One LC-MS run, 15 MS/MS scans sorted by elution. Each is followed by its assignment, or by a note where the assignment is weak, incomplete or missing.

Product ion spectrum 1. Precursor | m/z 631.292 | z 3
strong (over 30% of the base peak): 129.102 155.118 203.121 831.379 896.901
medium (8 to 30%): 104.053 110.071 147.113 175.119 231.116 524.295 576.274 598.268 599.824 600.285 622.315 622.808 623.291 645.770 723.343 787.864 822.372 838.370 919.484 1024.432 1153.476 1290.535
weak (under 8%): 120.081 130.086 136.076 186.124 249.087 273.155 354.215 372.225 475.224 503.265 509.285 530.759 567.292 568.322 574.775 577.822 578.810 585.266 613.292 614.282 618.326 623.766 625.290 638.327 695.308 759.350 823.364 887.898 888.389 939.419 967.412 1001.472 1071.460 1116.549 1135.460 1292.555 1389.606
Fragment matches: 175.119: y1+ +R, 475.224: y4+ +NAD, 576.274: y5+ +T, 723.343: y6+ +F, 838.370: y7+ +D, 967.412: y8+ +E, 1024.432: y9+ +G, 1153.476: y10+ +E, 1290.535: y11+ +H, 645.770: y11++, 1389.606: y12+ +V, 695.308: y12++, 759.350: y13++ +K, 787.864: y14++ +G, 831.379: y15++ +S, 896.901: y16++ +M, 598.268: y16+++, 231.116: b2+ +VM, 503.265: b5+ +SGK, 585.266: b11++, 1135.460: y10-H2O+, 822.372: y15-H2O++, 887.898: y16-H2O++, 888.389: y16-NH3++, 203.121: a2+, 625.290: parent-H2O+++, 186.124: int GK, 273.155: int SGK, 372.225: int SGKV, 104.053: Imm-M, 110.071: Imm-H, 120.081: Imm-F
Sequence: VMSGKVHEGEDFTNADR [99%]
Modifications: none
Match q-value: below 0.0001

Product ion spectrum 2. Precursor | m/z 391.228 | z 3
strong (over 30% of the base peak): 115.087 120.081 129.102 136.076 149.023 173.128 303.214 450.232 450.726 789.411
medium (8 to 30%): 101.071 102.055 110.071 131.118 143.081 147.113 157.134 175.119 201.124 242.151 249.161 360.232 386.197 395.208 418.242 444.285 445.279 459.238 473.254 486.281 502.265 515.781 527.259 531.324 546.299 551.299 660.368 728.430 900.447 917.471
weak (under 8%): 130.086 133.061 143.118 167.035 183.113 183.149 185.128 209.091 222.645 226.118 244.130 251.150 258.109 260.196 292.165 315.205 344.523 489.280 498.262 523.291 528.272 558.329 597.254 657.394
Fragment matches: 147.113: y1+ +K, 260.196: y2+ +I, 444.285: y4+ +PS, 222.645: y4++, 558.329: y5+ +N, 657.394: y6+ +V, 728.430: y7+ +A, 486.281: y9++ +DK, 201.124: b2+ +SI, 129.102: y1-H2O+, 130.086: y1-NH3+, 183.113: b2-H2O+, 173.128: a2+
Sequence: SIDKAVNPSIK [99%]
Modifications: none
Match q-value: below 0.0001
Likely interfering peptide: AAIQEELDKR (3+, m/z 391.55): 143.081: b2+, 175.119: y1+, 303.214: y2+, 418.242: y3+, 531.324: y4+, 660.368: y5+, 789.411: y6+, 917.471: y7+

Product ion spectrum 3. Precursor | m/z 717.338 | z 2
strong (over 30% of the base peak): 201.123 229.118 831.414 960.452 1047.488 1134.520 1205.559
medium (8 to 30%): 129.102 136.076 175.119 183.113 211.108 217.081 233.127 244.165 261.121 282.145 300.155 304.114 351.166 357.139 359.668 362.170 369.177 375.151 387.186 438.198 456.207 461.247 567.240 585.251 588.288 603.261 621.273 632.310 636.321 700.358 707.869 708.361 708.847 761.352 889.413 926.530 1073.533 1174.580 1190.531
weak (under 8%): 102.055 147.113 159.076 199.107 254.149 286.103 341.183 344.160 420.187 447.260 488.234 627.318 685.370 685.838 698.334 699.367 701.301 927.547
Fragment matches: 175.119: y1+ +R, 461.247: y5+, 621.273: y6+ +C(cam), 359.668: y7++ +P, 831.414: y8+ +I, 960.452: y9+ +E, 1047.488: y10+ +S, 1134.520: y11+ +S, 1205.559: y12+ +A, 229.118: b2+ +EV, 300.155: b3+ +A, 387.186: b4+ +S, 603.261: b6+ +SE, 701.301: y7-NH3+, 211.108: b2-H2O+, 282.145: b3-H2O+, 369.177: b4-H2O+, 456.207: b5-H2O+, 585.251: b6-H2O+, 698.334: b7-H2O+, 102.055: a1+, 201.123: a2+, 159.076: int AS, 217.081: int SE, 286.103: int SSE-H2O, 304.114: int SSE, 375.151: int ASSE
Sequence: EVASSEIPC(cam)SGAAR [99%]
Modifications: carbamidomethylation on C9
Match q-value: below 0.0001
Likely interfering peptide: YPTIAQENGTQGR (2+, m/z 717.85): 261.121: b2+, 362.170: b3+, 632.310: y6+, 761.352: y7+, 889.413: y8+, 1073.533: y10+, 1174.580: y11+

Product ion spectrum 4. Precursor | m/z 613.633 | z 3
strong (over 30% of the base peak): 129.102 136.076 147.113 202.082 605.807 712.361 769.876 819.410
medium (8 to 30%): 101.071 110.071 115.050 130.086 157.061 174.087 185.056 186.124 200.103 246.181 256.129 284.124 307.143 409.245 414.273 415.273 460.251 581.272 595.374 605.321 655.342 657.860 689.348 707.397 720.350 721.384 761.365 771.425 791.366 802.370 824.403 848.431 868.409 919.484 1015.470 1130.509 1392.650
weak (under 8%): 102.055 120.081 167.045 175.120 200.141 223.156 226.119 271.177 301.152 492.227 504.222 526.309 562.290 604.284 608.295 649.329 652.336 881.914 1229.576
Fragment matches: 147.113: y1+ +K, 246.181: y2+ +V, 409.245: y3+ +Y, 652.336: y5+ +QD, 868.409: y7+ +TD, 562.290: y9++ +VR, 605.807: y10++ +S, 655.342: y11++ +V, 712.361: y12++ +N, 769.876: y13++ +D, 819.410: y14++ +V, 202.082: b2+ +SN, 301.152: b3+ +V, 129.102: y1-H2O+, 130.086: y1-NH3+, 761.365: y13-NH3++, 185.056: b2-NH3+, 284.124: b3-NH3+, 174.087: a2+, 101.071: Imm-Q, 136.076: Imm-Y
Sequence: SNVDNVSVRTDQDYVK [99%]
Modifications: none
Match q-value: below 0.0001
From protein: DUF58 domain-containing protein (DW712_12770, A0A139KQL0)

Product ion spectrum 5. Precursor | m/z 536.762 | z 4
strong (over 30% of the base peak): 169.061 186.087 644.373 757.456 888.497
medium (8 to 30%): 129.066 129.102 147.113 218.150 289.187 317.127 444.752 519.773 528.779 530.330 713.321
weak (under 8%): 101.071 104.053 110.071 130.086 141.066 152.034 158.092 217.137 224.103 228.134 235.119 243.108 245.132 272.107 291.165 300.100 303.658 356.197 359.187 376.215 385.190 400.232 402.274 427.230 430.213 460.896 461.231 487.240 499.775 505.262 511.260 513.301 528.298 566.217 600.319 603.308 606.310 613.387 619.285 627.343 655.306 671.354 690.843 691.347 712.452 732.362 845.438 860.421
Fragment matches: 147.113: y1+ +K, 376.215: y3+ +QT, 505.262: y4+ +E, 606.310: y5+ +T, 303.658: y5++, 461.231: y8++ +SDI, 619.285: b6+, 732.362: b7+ +L, 860.421: b8+ +Q, 713.321: b13++, 129.102: y1-H2O+, 130.086: y1-NH3+, 359.187: y3-NH3+, 101.071: Imm-Q, 110.071: Imm-H
Sequence: GGNKFDLQPHESDITEQTK [90%]
Modifications: none
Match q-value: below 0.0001
Likely interfering peptide: GQMLNQIAAK (2+, m/z 537.29): 186.087: b2+, 218.150: y2+, 289.187: y3+, 317.127: b3+, 430.213: b4+, 530.330: y5+, 644.373: y6+, 757.456: y7+, 888.497: y8+

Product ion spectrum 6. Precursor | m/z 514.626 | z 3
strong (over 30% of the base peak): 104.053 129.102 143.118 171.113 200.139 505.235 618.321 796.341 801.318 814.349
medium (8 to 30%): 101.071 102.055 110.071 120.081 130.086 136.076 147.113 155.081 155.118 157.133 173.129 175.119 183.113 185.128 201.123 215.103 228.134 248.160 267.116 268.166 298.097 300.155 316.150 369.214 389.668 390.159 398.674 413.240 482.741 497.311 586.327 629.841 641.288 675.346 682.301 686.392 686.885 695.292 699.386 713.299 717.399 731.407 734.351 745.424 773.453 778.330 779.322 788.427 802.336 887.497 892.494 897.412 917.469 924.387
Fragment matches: 147.113: y1+ +K, 675.346: y6+, 788.427: y7+ +L, 887.497: y8+ +V, 586.327: y11++ +NGL, 629.841: y12++ +S, 686.392: y13++ +I, 171.113: b2+ +AV, 129.102: y1-H2O+, 130.086: y1-NH3+, 143.118: a2+
Sequence: AVISNGLVLDKNGNK [99%]
Modifications: none
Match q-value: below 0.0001

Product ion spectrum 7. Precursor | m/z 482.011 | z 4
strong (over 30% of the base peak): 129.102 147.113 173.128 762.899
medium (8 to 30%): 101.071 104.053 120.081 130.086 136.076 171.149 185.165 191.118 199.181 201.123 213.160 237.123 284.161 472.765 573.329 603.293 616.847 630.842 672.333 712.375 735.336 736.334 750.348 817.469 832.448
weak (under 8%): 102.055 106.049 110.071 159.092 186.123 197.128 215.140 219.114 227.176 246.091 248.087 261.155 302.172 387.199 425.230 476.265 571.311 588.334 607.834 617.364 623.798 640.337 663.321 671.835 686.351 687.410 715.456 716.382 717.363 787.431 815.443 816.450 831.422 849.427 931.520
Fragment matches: 147.113: y1+ +K, 573.329: y10++, 630.842: y11++ +D, 712.375: y12++ +Y, 762.899: y13++ +T, 201.123: b2+ +TV, 129.102: y1-H2O+, 130.086: y1-NH3+, 173.128: a2+, 284.161: int SIT-H2O, 302.172: int SIT, 102.055: Imm-E, 136.076: Imm-Y
Sequence: TVSITYDAEKTNVDKLK [90%]
Modifications: none
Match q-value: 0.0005

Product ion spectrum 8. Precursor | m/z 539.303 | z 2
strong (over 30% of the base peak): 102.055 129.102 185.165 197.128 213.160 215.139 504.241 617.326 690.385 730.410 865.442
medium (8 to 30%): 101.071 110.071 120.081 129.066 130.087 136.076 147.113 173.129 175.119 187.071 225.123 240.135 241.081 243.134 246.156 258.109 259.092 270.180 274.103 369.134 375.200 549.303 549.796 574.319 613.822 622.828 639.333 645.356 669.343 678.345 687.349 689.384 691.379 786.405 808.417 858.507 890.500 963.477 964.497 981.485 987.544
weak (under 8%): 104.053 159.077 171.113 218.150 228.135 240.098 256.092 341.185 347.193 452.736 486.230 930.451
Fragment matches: 147.113: y1+ +K, 218.150: y2+ +A, 347.193: y3+ +E, 574.319: y6+ +GGL, 645.356: y7+ +A, 808.417: y8+ +Y, 865.442: y9+ +G, 213.160: b2+ +LV, 270.180: b3+ +G, 129.102: y1-H2O+, 130.087: y1-NH3+, 185.165: a2+, 228.135: int GGL, 102.055: Imm-E, 136.076: Imm-Y
Sequence: LVGYAGGLEAK [99%]
Modifications: none
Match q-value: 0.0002
Likely interfering peptide: EIEEQEKLIEEAR (3+, m/z 539.28): 175.119: y1+, 243.134: b2+, 246.156: y2+, 375.200: y3+, 504.241: y4+, 617.326: y5+, 730.410: y6+, 858.507: y7+, 987.544: y8+

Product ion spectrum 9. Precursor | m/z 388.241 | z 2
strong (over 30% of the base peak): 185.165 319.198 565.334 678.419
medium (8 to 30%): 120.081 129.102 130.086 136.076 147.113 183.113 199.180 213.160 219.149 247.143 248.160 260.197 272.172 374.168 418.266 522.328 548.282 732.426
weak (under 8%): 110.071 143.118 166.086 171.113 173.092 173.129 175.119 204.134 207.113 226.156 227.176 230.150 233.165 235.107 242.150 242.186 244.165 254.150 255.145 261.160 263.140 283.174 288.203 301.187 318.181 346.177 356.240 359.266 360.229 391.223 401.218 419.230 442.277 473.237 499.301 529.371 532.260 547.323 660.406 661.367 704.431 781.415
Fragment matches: 147.113: y1+ +K, 248.160: y2+ +T, 319.198: y3+ +A, 418.266: y4+ +V, 227.176: b2+ +II, 129.102: y1-H2O+, 130.086: y1-NH3+, 230.150: y2-H2O+, 301.187: y3-H2O+, 199.180: a2+
Sequence: IIMVATK [75%]

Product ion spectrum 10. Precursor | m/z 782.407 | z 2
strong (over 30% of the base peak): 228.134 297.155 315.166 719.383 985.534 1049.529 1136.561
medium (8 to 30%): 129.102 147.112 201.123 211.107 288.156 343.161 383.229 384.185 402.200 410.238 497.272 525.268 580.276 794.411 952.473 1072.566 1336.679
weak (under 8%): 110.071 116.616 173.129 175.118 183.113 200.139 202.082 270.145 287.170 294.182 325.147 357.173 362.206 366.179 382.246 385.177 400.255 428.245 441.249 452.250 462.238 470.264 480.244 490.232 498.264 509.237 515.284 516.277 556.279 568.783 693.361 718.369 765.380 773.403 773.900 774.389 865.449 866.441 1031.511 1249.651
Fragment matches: 147.112: y1+ +K, 362.206: y3+ +SQ, 509.237: y4+ +M(ox), 580.276: y5+ +A, 693.361: y6+ +L, 794.411: y7+ +T, 865.449: y8+ +A, 952.473: y9+ +S, 1049.529: y10+ +P, 525.268: y10++, 1136.561: y11+ +S, 568.783: y11++, 1249.651: y12+ +L, 1336.679: y13+ +S, 228.134: b2+ +LN, 315.166: b3+ +S, 428.245: b4+ +L, 515.284: b5+ +S, 129.102: y1-H2O+, 516.277: y5-CH4SO+, 985.534: y10-CH4SO+, 1031.511: y10-H2O+, 1072.566: y11-CH4SO+, 211.107: b2-NH3+, 297.155: b3-H2O+, 410.238: b4-H2O+, 497.272: b5-H2O+, 498.264: b5-NH3+, 200.139: a2+, 287.170: a3+, 400.255: a4+, 773.403: parent-H2O++, 773.900: parent-NH3++, 173.129: int SL-CO, 183.113: int SL-H2O, 201.123: int SL, 202.082: int NS, 270.145: int SLS-H2O, 288.156: int SLS, 343.161: int SPSA, 402.200: int NSLS, 470.264: int PSATL
Sequence: LNSLSPSATLAM(ox)SQK [99%]
Modifications: oxidation on M12
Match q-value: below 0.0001

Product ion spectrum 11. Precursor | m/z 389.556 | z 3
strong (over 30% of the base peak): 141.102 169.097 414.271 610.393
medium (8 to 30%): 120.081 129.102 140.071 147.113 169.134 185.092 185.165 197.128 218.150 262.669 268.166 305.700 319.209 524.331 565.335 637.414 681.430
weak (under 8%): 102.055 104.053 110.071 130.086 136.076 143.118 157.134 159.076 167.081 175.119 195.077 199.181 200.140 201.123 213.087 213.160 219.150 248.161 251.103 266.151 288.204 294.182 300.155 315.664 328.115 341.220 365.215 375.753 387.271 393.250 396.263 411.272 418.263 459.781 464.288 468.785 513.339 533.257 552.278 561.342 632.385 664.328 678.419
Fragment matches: 175.119: y1+ +R, 288.204: y2+ +L, 387.271: y3+ +V, 524.331: y4+ +H, 262.669: y4++, 637.414: y5+ +I, 319.209: y5++, 375.753: y6++ +I, 411.272: y7++ +A, 468.785: y8++ +D, 459.781: y8-H2O++, 213.087: b2-H2O+, 328.115: b3-H2O+, 102.055: a1+, 110.071: Imm-H
Sequence: ETDAIIHVLR [80%]; ETDAILHVLR [10%]

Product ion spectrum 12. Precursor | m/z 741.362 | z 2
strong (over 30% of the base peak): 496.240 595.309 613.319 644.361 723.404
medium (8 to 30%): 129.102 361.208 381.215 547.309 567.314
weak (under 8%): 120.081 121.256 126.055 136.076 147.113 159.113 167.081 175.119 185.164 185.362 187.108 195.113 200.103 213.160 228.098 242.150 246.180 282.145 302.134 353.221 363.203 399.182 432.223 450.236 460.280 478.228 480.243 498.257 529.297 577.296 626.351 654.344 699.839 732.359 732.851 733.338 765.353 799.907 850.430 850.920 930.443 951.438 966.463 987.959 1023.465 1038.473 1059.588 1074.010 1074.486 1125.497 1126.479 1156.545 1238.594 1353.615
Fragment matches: 175.119: y1+ +R, 765.353: y6+, 951.438: y7+ +W, 1038.473: y8+ +S, 1125.497: y9+ +S, 1238.594: y10+ +L, 1353.615: y11+ +D, 732.359: parent-H2O++, 732.851: parent-NH3++
Sequence: KDLSSWTEC(cam)LSR [90%]
Modifications: carbamidomethylation on C9
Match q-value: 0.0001

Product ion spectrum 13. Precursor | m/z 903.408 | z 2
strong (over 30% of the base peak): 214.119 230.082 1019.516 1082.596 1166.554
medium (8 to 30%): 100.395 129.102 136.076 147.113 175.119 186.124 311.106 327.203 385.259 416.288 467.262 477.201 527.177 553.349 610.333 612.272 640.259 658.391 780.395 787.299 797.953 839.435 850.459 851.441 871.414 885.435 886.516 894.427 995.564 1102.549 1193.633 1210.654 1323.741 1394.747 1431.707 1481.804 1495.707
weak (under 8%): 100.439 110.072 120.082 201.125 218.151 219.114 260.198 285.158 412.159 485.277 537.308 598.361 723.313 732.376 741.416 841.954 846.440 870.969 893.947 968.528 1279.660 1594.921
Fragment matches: 147.113: y1+ +K, 218.151: y2+ +A, 537.308: y5+ +TFA, 780.395: y7+ +NE, 851.441: y8+ +A, 1019.516: y10+ +PA, 1166.554: y11+ +M(ox), 1279.660: y12+ +I, 1495.707: y14+ +TD, 311.106: b2+ +YM(ox), 412.159: b3+ +T, 527.177: b4+ +D, 640.259: b5+ +I, 787.299: b6+ +M(ox), 129.102: y1-H2O+, 201.125: y2-NH3+, 1102.549: y11-CH4SO+, 1431.707: y14-CH4SO+, 612.272: a5+, 871.414: parent-CH4SO++, 477.201: int M(ox)TDI, 120.082: Imm-F, 136.076: Imm-Y
Sequence: YM(ox)TDIM(ox)PAANETFAAK [99%]
Modifications: oxidation on M2 and oxidation on M6
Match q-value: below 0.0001

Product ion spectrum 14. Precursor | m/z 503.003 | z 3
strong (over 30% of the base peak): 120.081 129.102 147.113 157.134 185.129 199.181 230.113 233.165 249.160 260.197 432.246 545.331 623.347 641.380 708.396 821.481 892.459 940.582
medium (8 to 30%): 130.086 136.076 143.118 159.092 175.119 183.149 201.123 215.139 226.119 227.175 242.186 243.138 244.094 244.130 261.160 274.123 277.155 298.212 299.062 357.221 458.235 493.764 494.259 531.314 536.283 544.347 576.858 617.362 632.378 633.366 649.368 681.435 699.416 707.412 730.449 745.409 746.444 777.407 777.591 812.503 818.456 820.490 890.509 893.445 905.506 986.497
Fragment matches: 147.113: y1+ +K, 260.197: y2+ +I, 617.362: y5+ +NDK, 730.449: y6+ +I, 940.582: y8+ +PI, 227.175: b2+ +IL, 129.102: y1-H2O+, 130.086: y1-NH3+, 242.186: y2-H2O+, 199.181: a2+
Sequence: ILLKVPIINDKIK [45%]; LLLKVPIINDKIK [45%]

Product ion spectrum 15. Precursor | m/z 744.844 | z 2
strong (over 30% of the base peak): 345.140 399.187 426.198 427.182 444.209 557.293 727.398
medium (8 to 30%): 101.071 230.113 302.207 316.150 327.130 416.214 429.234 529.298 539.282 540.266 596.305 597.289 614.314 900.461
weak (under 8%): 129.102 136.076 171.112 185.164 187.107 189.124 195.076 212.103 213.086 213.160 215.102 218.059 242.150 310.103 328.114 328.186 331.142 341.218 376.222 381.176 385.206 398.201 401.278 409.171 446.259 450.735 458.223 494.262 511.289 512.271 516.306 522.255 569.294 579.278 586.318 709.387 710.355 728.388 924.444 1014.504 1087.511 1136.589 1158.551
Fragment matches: 710.355: y6+, 924.444: y8+ +DV, 1087.511: y9+ +Y, 1158.551: y10+ +A, 218.059: b2+ +GC(cam), 331.142: b3+ +I, 136.076: Imm-Y
Sequence: GC(cam)IAYDVFESATR [90%]
Modifications: carbamidomethylation on C2
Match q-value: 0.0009

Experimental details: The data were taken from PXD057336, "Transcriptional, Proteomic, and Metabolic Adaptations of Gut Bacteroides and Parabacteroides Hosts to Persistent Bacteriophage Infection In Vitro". Proteins were cut into peptides with trypsin. Acquisition details: instrument Orbitrap Exploris 480, fragmentation HCD.